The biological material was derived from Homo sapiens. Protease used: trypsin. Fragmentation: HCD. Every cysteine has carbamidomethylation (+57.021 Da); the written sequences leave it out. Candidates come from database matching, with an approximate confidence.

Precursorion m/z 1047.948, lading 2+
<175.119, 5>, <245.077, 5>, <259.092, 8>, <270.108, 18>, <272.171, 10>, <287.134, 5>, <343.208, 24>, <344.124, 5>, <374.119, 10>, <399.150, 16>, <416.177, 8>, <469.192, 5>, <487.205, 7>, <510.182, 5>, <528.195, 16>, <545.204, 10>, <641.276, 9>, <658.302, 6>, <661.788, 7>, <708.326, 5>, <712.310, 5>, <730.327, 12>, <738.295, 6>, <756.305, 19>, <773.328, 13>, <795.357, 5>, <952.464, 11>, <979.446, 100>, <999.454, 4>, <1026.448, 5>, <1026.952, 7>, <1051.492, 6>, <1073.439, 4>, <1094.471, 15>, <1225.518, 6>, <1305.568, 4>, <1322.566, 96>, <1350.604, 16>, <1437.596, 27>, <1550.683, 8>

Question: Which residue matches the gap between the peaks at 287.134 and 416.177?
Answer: The separation is 129.043, consistent with glutamate (E) at residue mass 129.043.

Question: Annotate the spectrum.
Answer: 175.119 y1, 272.171 y2, 343.208 y3, 708.326 y6, 795.357 y7, 979.446 y9, 1094.471 y10, 1225.518 y11, 1322.566 y12, 661.788 y12++, 1437.596 y13, 1550.683 y14, 287.134 b2, 416.177 b3, 658.302 b5, 773.328 b6, 270.108 b2-NH3, 399.150 b3-NH3, 528.195 b4-NH3, 641.276 b5-NH3, 756.305 b6-NH3, 245.077 internal DE, 259.092 internal EE, 344.124 internal DPM, 374.119 internal DEE, 487.205 internal DEEL

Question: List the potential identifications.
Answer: [+43.0058]-KDEELDPMDPSSYSDAPR
Conf.: confident, 99%
Not ruled out: none